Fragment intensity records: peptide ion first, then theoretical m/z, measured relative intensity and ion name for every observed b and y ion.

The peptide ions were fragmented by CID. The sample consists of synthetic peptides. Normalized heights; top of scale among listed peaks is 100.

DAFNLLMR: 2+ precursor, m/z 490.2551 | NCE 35
(175.12 21) y1+
(187.07 24) b2+
(306.16 73) y2+
(323.69 1) y5++
(334.14 27) b3+
(397.22 93) y6++
(419.24 100) y3+
(432.74 5) y7++
(448.18 19) b4+
(532.33 42) y4+
(561.27 54) b5+
(646.37 94) y5+
(674.35 44) b6+
(793.44 98) y6+
(805.39 26) b7+
(864.48 1) y7+

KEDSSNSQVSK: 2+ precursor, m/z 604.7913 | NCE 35
(234.14 19) y2+
(258.14 45) b2+
(373.17 51) b3+
(460.20 19) b4+
(540.74 20) y10++
(548.30 11) y5+
(661.28 23) b6+
(662.35 7) y6+
(749.38 68) y7+
(836.41 67) y8+
(876.37 12) b8+
(951.44 100) y9+
(975.44 67) b9+
(1062.47 90) b10+
(1080.48 90) y10+

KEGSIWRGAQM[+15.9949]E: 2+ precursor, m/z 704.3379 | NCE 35
(258.14 10) b2+
(295.10 17) y2+
(315.17 6) b3+
(351.18 2) b6++
(354.16 1) y6++
(402.20 4) b4+
(423.15 8) y3+
(429.24 2) b7++
(447.20 1) y7++
(493.26 7) b9++
(494.19 3) y4+
(503.74 2) y8++
(515.28 20) b5+
(547.26 2) y9++
(551.21 13) y5+
(557.29 51) b10++
(630.81 65) b11++
(640.29 32) y11++
(707.31 4) y6+
(857.46 51) b7+
(893.39 99) y7+
(914.48 6) b8+
(985.52 45) b9+
(1006.48 29) y8+
(1093.51 14) y9+
(1113.58 38) b10+
(1150.53 100) y10+
(1260.62 1) b11+
(1279.57 73) y11+

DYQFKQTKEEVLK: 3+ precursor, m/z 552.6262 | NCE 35
(180.14 1) y3++
(260.20 4) y2+
(279.10 12) b2+
(309.18 1) y5++
(359.27 6) y3+
(373.23 3) y6++
(405.69 1) b6++
(407.16 9) b3+
(423.75 5) y7++
(456.22 1) b7++
(488.31 13) y4+
(520.26 3) b8++
(554.22 1) b4+
(584.79 3) b9++
(617.35 27) y5+
(625.36 100) y10++
(649.31 7) b10++
(682.32 5) b5+
(689.39 69) y11++
(698.84 9) b11++
(745.45 6) y6+
(755.38 16) b12++
(770.92 4) y12++
(810.38 4) b6+
(846.49 6) y7+
(911.43 6) b7+
(974.55 4) y8+
(1039.52 1) b8+
(1102.65 1) y9+
(1168.56 1) b9+
(1249.72 1) y10+
(1297.61 1) b10+

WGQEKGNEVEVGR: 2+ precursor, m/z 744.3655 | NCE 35
(232.14 5) y2+
(244.11 1) b2+
(331.21 16) y3+
(344.68 1) y6++
(372.17 6) b3+
(400.69 1) b7++
(401.71 1) y7++
(430.22 1) y8++
(460.25 14) y4+
(465.21 1) b8++
(494.26 4) y9++
(501.21 14) b4+
(514.74 1) b9++
(558.79 2) y10++
(559.32 20) y5+
(579.26 1) b10++
(622.82 4) y11++
(628.80 1) b11++
(629.30 8) b5+
(651.33 32) y12++
(657.31 2) b12++
(686.33 5) b6+
(688.36 8) y6+
(800.37 3) b7+
(802.41 12) y7+
(859.43 100) y8+
(929.41 7) b8+
(987.52 37) y9+
(1028.48 7) b9+
(1116.56 17) y10+
(1157.52 11) b10+
(1244.62 1) y11+
(1256.59 5) b11+
(1301.64 1) y12+
(1313.61 3) b12+

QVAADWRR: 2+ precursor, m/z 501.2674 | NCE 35
(175.12 36) y1+
(228.13 10) b2+
(299.17 7) b3+
(316.67 4) y4++
(331.22 2) y2+
(352.19 8) y5++
(370.21 4) b4+
(387.70 20) y6++
(414.21 5) b7++
(437.24 12) y7++
(485.24 48) b5+
(517.30 100) y3+
(632.33 6) y4+
(671.31 2) b6+
(703.36 6) y5+
(774.40 14) y6+
(827.42 28) b7+
(873.47 1) y7+